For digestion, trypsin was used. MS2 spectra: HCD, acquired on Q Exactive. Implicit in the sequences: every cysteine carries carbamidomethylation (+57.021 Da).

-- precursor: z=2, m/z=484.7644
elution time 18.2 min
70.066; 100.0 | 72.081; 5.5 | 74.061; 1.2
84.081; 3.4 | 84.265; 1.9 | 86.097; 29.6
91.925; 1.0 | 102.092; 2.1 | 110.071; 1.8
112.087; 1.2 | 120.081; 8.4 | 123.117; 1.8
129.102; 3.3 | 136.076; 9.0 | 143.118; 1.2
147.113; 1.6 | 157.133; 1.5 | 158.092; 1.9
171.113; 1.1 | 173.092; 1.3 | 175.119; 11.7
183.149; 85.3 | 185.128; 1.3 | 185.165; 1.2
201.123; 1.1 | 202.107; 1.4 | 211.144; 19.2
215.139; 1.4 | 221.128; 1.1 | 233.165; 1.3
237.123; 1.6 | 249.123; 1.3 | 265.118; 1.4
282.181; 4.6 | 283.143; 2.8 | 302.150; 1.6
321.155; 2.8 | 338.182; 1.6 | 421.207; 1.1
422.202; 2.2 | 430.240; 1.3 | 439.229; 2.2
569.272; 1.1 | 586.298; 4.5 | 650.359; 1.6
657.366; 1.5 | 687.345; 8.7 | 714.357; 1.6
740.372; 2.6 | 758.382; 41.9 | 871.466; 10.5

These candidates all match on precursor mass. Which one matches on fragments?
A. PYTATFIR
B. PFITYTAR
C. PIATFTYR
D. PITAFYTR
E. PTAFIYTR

C
Series b and y, matched ions: 2 for A, 2 for B, 9 for C, 6 for D and 3 for E.

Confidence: secure, 99%
Ion assignments:
- 175.12: y1
- 338.18: y2
- 439.23: y3
- 586.30: y4
- 687.35: y5
- 758.38: y6
- 871.47: y7
- 211.14: b2
- 282.18: b3
- 158.09: y1-NH3
- 321.16: y2-NH3
- 422.20: y3-NH3
- 569.27: y4-NH3
- 740.37: y6-H2O
- 183.15: a2
- 157.13: int. IA-CO
- 173.09: int. AT
- 185.13: int. IA
- 221.13: int. TF-CO
- 237.12: int. TY-CO
- 249.12: int. TF
- 265.12: int. TY
- 421.21: int. ATFT
- 70.07: imm(P)
- 74.06: imm(T)
- 86.10: imm(L/I)
- 112.09: imm(R-NH3)
- 120.08: imm(F)
- 136.08: imm(Y)